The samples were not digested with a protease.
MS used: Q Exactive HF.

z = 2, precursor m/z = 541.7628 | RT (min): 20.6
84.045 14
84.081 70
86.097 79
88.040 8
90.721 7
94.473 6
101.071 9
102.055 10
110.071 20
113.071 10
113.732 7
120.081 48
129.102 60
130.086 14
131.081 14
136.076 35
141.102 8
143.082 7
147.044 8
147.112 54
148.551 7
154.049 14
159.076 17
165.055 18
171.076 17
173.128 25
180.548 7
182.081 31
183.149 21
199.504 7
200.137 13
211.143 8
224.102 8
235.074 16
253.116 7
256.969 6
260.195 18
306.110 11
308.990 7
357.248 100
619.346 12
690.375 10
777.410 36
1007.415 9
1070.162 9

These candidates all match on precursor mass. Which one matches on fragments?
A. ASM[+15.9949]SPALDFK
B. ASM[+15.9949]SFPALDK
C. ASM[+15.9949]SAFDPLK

Choice C (ASM[+15.9949]SAFDPLK).

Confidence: 0.99
Fragment matches:
m/z 84.081: immonium K-NH3
m/z 86.097: immonium L/I
m/z 88.040: immonium D
m/z 120.081: immonium F
m/z 129.102: y(1)-H2O+
m/z 130.086: y(1)-NH3+
m/z 131.081: a(2)+
m/z 147.112: y(1)+
m/z 159.076: b(2)+
m/z 183.149: PL-CO internal
m/z 211.143: PL internal
m/z 235.074: SM[+15.9949] internal
m/z 260.195: y(2)+
m/z 306.110: b(3)+
m/z 357.248: y(3)+
m/z 619.346: y(5)+
m/z 690.375: y(6)+
m/z 777.410: y(7)+